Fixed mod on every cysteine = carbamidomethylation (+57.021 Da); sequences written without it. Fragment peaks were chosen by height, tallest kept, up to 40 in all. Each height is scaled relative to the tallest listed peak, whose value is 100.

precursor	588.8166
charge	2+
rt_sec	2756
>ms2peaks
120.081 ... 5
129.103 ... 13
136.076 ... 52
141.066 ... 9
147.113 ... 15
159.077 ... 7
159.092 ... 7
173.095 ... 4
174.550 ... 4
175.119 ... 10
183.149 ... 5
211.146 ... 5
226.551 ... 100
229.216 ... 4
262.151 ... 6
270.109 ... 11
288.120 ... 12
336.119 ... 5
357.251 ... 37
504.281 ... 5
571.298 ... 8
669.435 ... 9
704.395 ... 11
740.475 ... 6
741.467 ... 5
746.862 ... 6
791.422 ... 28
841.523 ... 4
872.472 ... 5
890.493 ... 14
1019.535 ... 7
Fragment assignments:
129.103 → y1-H2O
136.076 → imm(Y)
147.113 → y1
336.119 → b3
357.251 → y3
669.435 → y7
740.475 → y8
841.523 → y9
Candidates, best first:
1. GDYTAGAAIPIK, probable, 90%
Mods: none
Theoretical neutral mass: 1175.6186 Da
Error: +0.0 ppm
Share of listed intensity explained: 34%
Bonds covered: 5 of 11
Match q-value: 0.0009
Order not shown by the fragments: G1-Y3, G6-I9, P10-I11

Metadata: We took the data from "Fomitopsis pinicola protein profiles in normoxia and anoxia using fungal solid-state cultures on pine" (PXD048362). Taxon: Fomitopsis pinicola. Shotgun proteomics compared the brown-rot fungus Fomitopsis pinicola grown in solid-state culture on pine wood under normoxia (air) and anoxia (nitrogen). The aim was to characterise the molecular changes, including wood-degrading enzymes, induced by each atmosphere. The peptides result from digestion with trypsin. The experiment used Orbitrap Exploris 480 as its mass spectrometer.